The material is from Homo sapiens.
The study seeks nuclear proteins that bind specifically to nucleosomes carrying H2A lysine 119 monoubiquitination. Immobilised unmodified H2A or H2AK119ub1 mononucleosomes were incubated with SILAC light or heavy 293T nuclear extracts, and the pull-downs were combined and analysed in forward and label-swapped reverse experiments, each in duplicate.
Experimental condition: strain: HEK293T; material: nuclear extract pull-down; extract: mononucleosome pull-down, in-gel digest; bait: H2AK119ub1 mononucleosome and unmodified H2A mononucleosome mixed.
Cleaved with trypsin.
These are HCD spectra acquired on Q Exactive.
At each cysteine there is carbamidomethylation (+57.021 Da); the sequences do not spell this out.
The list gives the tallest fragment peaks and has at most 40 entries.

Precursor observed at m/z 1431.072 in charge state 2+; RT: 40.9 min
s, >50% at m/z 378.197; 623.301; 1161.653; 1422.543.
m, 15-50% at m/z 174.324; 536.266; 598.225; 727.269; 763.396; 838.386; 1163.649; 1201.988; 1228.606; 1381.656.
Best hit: GNSSDHEGCWNEESWTFSQSGTSGSK (0.60)
Precursor neutral mass: 2860.129 Da
Assigned peaks: 378.197 y4 | 536.266 y6 | 623.301 y7 | 838.386 y9 | 598.225 b6 | 727.269 b7 | 1422.543 prec-NH3²⁺